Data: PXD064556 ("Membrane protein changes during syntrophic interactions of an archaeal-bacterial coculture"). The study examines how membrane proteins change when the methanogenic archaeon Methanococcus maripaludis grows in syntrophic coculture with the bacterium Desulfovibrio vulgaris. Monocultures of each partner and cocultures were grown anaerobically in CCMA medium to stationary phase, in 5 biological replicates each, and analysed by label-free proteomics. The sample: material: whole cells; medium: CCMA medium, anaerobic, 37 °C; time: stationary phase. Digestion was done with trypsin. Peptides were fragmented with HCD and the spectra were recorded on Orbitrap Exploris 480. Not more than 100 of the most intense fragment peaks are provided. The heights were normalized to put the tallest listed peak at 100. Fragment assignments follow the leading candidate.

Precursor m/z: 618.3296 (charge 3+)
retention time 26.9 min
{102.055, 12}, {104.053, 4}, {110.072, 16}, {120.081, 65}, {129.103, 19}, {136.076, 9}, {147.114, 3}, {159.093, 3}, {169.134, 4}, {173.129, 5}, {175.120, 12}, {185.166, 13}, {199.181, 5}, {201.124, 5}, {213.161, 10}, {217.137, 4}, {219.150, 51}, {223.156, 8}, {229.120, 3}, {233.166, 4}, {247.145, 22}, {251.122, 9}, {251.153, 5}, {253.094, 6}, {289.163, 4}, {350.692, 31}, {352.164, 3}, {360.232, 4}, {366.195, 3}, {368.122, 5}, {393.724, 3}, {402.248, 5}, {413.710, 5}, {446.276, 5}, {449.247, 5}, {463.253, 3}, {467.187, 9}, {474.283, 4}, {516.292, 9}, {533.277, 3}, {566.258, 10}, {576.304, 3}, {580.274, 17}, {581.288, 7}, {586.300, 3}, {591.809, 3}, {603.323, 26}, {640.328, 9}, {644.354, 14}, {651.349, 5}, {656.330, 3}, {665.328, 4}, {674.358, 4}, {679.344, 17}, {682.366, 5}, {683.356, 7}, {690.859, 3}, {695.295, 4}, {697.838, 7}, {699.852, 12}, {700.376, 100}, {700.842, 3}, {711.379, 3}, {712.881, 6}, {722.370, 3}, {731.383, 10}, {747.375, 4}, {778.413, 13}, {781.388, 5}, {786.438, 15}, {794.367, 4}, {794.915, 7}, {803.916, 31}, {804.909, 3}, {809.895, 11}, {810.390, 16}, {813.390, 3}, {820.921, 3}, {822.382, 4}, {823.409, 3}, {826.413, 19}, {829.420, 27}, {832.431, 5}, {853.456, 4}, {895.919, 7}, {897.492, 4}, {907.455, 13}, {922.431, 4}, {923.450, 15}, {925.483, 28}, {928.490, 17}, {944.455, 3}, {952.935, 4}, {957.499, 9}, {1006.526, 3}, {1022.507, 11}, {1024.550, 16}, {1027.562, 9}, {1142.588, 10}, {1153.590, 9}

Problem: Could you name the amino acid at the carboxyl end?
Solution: R, that is, arginine.

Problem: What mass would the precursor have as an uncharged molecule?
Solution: Subtract 1.00728 from the m/z and multiply the result by 3: 1851.967 Da.

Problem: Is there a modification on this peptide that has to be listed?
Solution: No modification to report.

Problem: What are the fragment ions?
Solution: y1 +R = 175.120, y2 +N = 289.163, y3 +L = 402.248, y4 +N = 516.292, y5 +S = 603.323, y6 +P = 700.376, y6++ = 350.692, y7 +E = 829.420, y8 +V = 928.490, y9 +V = 1027.562, y10 +D = 1142.588, y11++ +H = 640.328, y12++ +D = 697.838, y13++ +V = 747.375, y14++ +L = 803.916, y15++ +V = 853.456, b2 +FV = 247.145, b3 +L = 360.232, b6 +VDH = 711.379, b7 +D = 826.413, b7++ = 413.710, b8 +V = 925.483, b9 +V = 1024.550, b10 +E = 1153.590, y5-NH3 = 586.300, y6-H2O = 682.366, y6-NH3 = 683.356, y14-H2O++ = 794.915, a2 = 219.150, a8 = 897.492, internal VL-CO = 185.166, internal VE-CO = 201.124, internal VL = 213.161, internal VE = 229.120, internal DH = 253.094, internal VDH = 352.164, internal DHD = 368.122, imm. E = 102.055, imm. H = 110.072, imm. F = 120.081

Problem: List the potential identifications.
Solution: FVLVDHDVVEPSNLNR
Probability correct: 0.99
Competing matches: none
Likely also present: HIVWWTLKDEAEGATGAENGRK (4+), giving y1 = 147.114, b2 = 251.153, y4 = 474.283, y6 = 674.358, y7 = 731.383, y8 = 832.431